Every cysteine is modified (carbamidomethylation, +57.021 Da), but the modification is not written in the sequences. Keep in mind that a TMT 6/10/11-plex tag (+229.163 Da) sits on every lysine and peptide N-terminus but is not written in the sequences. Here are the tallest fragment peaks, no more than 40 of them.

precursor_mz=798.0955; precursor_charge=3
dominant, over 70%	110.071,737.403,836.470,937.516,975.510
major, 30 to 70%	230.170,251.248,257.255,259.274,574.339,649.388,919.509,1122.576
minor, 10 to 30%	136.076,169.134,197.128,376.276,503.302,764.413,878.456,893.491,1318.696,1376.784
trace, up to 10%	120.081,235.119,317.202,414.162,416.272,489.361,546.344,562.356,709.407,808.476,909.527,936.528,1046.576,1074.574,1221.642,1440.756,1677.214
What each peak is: 376.276 [y1 +K]; 562.356 [y2 +W]; 649.388 [y3 +S]; 764.413 [y4 +D]; 878.456 [y5 +N]; 975.510 [y6 +P]; 1122.576 [y7 +F]; 1221.642 [y8 +V]; 1318.696 [y9 +P]; 317.202 [b1 +S]; 416.272 [b2 +V]; 503.302 [b3 +S]; 574.339 [b4 +A]; 737.403 [b5 +Y]; 836.470 [b6 +V]; 937.516 [b7 +T]; 1074.574 [b8 +H]; 919.509 [b7-H2O]; 546.344 [a4]; 709.407 [a5]; 808.476 [a6]; 909.527 [a7]; 1046.576 [a8]; 169.134 [internal PV-CO]; 197.128 [internal PV]; 235.119 [internal HP]; 414.162 [internal PNDS]; 110.071 [immonium H]; 120.081 [immonium F]; 136.076 [immonium Y]; 230.170 [tag ion]
Proposed peptide: SVSAYVTHPVFPNDSWK (prob. 0.99)
Modified residues: only the fixed ones; Calculated monoisotopic mass: 2391.2629 Da; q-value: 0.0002; Protein match: Ribose-phosphate pyrophosphokinase (MGAL_10B001490, A0A8B6F652); Protein's organism: Mytilus galloprovincialis; Observed mass: 2391.265 Da; Residues the ladder does not order: none

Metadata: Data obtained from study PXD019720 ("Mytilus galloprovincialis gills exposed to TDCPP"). Taxonomy: Mytilus galloprovincialis. The sample: run type: fraction series; material: gills; mixed conditions: control, solvent control (acetone) and TDCPP 10 µg/L at 7 and 28 days; extract: high pH reversed-phase peptide fraction; fraction: fraction 7. Digestion was done with trypsin. Data were collected on LTQ Orbitrap Elite.